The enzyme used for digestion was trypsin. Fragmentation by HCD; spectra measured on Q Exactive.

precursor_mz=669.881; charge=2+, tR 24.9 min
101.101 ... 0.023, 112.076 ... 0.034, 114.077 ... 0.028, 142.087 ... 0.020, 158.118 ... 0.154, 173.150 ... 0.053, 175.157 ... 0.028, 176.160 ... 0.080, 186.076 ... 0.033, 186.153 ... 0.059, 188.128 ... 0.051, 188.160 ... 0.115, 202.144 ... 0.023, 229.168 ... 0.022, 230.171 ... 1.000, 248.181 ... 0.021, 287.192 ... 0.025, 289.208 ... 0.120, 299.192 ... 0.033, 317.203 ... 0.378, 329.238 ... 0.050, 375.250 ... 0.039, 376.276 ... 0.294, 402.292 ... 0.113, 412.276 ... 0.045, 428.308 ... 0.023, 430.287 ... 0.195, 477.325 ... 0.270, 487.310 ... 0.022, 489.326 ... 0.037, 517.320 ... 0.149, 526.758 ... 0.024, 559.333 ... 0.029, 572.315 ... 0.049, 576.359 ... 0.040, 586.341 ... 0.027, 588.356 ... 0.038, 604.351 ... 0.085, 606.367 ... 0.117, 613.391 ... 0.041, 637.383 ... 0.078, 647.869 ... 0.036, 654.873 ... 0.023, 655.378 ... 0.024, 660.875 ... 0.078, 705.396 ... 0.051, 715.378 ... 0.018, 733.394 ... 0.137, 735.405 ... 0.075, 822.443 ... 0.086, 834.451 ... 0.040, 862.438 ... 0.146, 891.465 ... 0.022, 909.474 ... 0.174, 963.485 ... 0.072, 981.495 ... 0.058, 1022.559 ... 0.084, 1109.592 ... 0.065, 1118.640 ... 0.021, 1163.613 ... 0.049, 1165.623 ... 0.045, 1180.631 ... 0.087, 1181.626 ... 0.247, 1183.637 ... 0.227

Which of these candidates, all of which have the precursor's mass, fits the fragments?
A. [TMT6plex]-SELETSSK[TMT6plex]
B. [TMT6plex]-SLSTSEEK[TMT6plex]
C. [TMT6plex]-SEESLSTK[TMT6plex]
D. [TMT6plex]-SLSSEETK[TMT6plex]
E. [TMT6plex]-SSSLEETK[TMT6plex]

Answer: D
Series b and y, matched ions: 5 for A, 10 for B, 6 for C, 14 for D and 10 for E.

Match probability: 99%
Marked peaks:
376.276: y(1)
477.325: y(2)
606.367: y(3)
735.405: y(4)
822.443: y(5)
909.474: y(6)
1022.559: y(7)
317.203: b(1)
430.287: b(2)
517.320: b(3)
604.351: b(4)
733.394: b(5)
862.438: b(6)
963.485: b(7)
588.356: y(3)-18
891.465: y(6)-18
412.276: b(2)-18
586.341: b(4)-18
715.378: b(5)-18
289.208: a(1)
402.292: a(2)
489.326: a(3)
576.359: a(4)
705.396: a(5)
660.875: parent-18(2+)
230.171: cleaved tag